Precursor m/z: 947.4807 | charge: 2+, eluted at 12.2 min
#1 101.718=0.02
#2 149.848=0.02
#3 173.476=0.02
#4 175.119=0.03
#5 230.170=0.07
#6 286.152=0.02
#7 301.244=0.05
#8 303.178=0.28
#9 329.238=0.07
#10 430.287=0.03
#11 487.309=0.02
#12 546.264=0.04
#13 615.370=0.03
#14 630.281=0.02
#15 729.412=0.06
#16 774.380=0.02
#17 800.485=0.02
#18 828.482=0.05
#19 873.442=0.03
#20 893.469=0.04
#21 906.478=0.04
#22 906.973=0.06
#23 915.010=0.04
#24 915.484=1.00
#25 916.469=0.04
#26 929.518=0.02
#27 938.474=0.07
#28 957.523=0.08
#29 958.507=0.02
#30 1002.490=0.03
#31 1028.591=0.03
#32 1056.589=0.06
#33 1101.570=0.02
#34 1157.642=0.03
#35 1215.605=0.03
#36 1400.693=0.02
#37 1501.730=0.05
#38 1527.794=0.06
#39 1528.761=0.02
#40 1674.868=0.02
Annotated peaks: 175.119 y1, 230.170 cleaved tag, 286.152 y2-NH3, 301.244 a1, 303.178 y2, 329.238 b1, 430.287 b2, 487.309 b3, 615.370 b4, 729.412 b5, 774.380 y7-CH4SO, 800.485 a6, 828.482 b6, 873.442 y8-CH4SO, 915.484 parent-CH4SO 2+, 938.474 parent-H2O 2+, 957.523 b7, 1002.490 y9-CH4SO, 1028.591 a8, 1056.589 b8, 1157.642 b9, 1215.605 y11-CH4SO, 1501.730 y14-CH4SO, 1527.794 b13-CH4SO
Candidates:
1. (tmt)-VTGQNVEVTTM(ox)ADQR [confident]
Modified residues: a TMT 6/10/11-plex tag on the N-terminus and oxidation on M11
Molecular formula: C74[13C]4H133N22[15N]O29S
Calculated mass: 1892.9465 Da
Mass error: +0.2 ppm
Share of listed intensity explained: 83%
Bonds covered: 11 of 14
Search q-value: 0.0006
Order not shown by the fragments: T10-D13

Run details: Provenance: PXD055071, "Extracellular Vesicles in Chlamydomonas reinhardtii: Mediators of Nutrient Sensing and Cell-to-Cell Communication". Derived from Chlamydomonas reinhardtii. The peptides result from digestion with trypsin. These are HCD spectra acquired on Orbitrap Fusion.